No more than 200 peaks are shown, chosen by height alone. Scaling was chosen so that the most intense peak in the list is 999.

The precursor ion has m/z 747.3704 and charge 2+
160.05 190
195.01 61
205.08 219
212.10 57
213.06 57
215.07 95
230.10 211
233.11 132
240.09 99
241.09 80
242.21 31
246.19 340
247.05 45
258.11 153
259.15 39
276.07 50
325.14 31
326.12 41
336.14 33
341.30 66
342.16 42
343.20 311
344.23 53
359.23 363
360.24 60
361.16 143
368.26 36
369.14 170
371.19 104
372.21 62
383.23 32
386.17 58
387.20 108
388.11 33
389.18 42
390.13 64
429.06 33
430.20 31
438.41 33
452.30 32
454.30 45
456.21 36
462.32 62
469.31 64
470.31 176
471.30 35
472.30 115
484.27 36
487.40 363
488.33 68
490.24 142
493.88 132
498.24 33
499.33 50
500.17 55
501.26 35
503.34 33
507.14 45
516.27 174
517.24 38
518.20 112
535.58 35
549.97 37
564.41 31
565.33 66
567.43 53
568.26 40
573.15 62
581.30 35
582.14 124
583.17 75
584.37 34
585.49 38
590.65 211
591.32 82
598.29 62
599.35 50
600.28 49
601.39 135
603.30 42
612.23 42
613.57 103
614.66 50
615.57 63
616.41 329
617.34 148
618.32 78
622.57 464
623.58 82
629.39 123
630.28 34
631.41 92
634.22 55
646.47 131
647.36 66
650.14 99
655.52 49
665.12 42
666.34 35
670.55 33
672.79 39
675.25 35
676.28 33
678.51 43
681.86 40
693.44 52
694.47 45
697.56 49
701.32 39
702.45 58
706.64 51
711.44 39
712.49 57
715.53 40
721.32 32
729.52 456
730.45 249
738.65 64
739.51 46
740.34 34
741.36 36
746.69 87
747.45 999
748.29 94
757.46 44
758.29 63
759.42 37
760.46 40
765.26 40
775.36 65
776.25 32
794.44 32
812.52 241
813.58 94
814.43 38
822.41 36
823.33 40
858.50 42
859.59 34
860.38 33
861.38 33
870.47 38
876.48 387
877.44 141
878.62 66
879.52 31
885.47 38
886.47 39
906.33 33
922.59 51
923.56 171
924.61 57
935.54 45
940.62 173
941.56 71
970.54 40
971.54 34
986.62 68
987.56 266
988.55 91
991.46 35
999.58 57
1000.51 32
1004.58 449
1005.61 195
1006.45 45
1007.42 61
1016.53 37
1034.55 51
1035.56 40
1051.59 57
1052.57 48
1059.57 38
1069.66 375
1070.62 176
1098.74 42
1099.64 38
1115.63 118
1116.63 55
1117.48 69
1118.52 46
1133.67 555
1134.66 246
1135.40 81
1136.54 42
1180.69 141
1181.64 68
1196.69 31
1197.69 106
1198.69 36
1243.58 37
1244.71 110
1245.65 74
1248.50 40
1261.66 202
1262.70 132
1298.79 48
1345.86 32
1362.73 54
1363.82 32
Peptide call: MTQEQM[Oxidation]LEQIVK (prob. 99%)
Mods: oxidation on M6 | Chemical formula: C62H108N16O22S2 | Monoisotopic mass: 1492.7266 Da | Mass error: -0.2 ppm | Backbone bonds with an ion: 10 of 11 | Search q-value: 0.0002 | Precursor neutral mass: 1492.726 Da | Order taken from the database: V11-K12
Ions assigned:
a2 205.08
b2-H2O 215.07
b2 233.11
y2 246.19
y3-H2O 341.30
b3-H2O 343.20
y3 359.23
y3 M+1 360.24
b3 361.16
a4 462.32
y4-H2O 469.31
b4-H2O 472.30
y4 487.40
y4 M+1 488.33
b4 490.24
y9++ 567.43
y5 616.41
y5 M+1 617.34
b5 618.32
y10++ 631.41
y6-H2O 711.44
y6-NH3 712.49
y6 729.52
y6 M+1 730.45
prec-H2O++ 738.65
b6 765.26
y7-H2O 858.50
y7 876.48
y7 M+1 877.44
y8 1004.58
y8 M+1 1005.61
b8 1007.42
y9-H2O 1115.63
b9-H2O 1117.48
y9 1133.67
y9 M+1 1134.66
y10-H2O 1243.58
b10 1248.50
y10 1261.66
y10 M+1 1262.70
y11 1362.73
y11 M+1 1363.82

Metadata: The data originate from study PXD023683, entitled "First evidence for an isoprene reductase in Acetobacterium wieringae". Conditions of this sample: organism: enrichment culture (Acetobacterium wieringae and Comamonas sp.); material: cells; medium: H2/bicarbonate minimal medium; treatment: no isoprene; time: 10 days. enzyme=trypsin. How were the spectra acquired? On Orbitrap Fusion Lumos, using HCD. The fragment scans are low resolution (about ±0.5 m/z).